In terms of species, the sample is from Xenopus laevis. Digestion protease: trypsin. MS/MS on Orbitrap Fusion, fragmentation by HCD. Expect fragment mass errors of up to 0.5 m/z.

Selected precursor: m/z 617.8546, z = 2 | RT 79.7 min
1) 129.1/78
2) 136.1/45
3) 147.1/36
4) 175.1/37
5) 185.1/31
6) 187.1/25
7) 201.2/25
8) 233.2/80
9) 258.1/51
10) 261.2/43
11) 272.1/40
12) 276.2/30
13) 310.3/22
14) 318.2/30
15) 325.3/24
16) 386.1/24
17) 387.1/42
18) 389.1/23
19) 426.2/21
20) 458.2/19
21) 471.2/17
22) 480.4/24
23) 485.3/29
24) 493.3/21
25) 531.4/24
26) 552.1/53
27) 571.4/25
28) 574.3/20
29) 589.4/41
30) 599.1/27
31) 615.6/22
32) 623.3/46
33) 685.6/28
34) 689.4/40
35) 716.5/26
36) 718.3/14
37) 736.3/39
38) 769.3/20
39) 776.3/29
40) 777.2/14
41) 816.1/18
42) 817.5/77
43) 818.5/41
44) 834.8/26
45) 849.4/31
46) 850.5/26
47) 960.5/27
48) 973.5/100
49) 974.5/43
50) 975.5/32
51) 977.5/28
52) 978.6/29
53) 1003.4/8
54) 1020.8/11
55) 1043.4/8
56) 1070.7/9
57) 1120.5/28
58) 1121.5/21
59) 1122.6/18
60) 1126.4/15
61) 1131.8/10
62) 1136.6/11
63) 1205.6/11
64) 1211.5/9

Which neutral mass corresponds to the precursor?
1233.695 Da, where the mass equals 2 times (m/z − 1.00728).

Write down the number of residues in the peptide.
11 residues in total.

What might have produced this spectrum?
SGIQLLAYLEK
ID confidence: firm

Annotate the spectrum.
y_1-H2O+ (129.1), imm Y (136.1), y_1+ (147.1), b_3+ (258.1), y_2+ (276.2), b_4+ (386.1), y_3+ (389.1), y_4+ (552.1), y_10++ (574.3), y_5+ (623.3), y_6-H2O+ (718.3), y_6+ (736.3), y_7+ (849.4), y_8-NH3+ (960.5), y_8+ (977.5)

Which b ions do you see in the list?
b3 and b4.

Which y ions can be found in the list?
y1, y2, y3, y4, y5, y6, y7, y8 and y10.

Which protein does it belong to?
glutathione transferase (hpgds.L, Q6PA42), residues 118 to 128 (shared; other genes: 1).

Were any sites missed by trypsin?
None were missed.